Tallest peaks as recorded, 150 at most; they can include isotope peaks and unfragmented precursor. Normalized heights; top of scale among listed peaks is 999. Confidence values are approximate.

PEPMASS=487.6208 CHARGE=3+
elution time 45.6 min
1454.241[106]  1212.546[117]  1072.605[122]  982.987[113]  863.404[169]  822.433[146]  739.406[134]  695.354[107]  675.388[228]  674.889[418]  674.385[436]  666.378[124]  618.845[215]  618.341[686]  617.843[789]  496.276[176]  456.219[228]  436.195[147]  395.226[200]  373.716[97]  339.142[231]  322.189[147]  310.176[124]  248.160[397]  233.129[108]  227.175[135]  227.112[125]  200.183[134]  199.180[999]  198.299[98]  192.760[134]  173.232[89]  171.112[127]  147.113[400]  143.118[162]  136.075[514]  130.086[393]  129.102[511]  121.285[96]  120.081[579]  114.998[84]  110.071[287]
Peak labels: y1 +K (147.113); y2 +T (248.160); y3 +F (395.226); y4 +T (496.276); y6 +GI (666.378); y11 2+ (617.843); y12 2+ +L (674.385); b2 +LL (227.175); y1-H2O (129.102); y1-NH3 (130.086); a2 (199.180); internal-LG-CO (143.118); internal-LG (171.112); internal-SRPD (456.219); immonium F (120.081); a2 isotope (200.183); y11 2+ isotope (618.341); y11 2+ 2nd isotope (618.845); y12 2+ isotope (674.889); y12 2+ 2nd isotope (675.388)
Suggested sequence: LLSRPDLGITFTK (prob. 99%)
PTMs: none
Elemental formula: C67H113N17O19
Precursor mass error: +0.5 ppm
Explained intensity: 69%
Bond coverage: 7 of 12
Order not shown by the fragments: S3-L7, G8-I9

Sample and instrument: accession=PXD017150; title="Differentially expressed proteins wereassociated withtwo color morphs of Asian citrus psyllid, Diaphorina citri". Sampled organism(s): Diaphorina citri. The protease here was trypsin. Spectra were acquired on Q Exactive.